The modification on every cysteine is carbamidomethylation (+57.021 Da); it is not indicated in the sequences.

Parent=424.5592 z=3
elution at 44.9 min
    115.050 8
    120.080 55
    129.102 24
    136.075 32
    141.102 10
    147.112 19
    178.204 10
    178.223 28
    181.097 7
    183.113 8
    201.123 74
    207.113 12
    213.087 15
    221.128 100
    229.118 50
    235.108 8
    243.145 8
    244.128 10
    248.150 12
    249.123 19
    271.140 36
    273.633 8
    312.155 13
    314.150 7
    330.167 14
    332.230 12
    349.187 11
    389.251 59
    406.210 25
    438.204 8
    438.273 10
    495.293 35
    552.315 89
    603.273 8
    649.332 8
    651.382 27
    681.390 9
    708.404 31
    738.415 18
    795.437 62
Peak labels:
mz,ion
147.112,y1
389.251,y2
552.315,y3
651.382,y4
708.404,y5
795.437,y6
229.118,b2
330.167,b3
129.102,y1-H2O
312.155,b3-H2O
603.273,b6-H2O
201.123,a2
207.113,int FS-CO
221.128,int TF-CO
235.108,int FS
244.128,int SGV
249.123,int TF
406.210,int YK(+114.04)
120.080,imm(F)
136.075,imm(Y)
Rank 1: VETFSGVYK(+114.04)K
Reliability: 0.99
Calculated mass: 1270.6558 Da
Matched intensity: 73%
Cleavages seen: 8 of 9
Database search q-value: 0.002
Taxon: Homo sapiens

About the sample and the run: The biological source of the sample is Homo sapiens. Peptides were generated by digestion with trypsin. Setup: Orbitrap Fusion Lumos, HCD.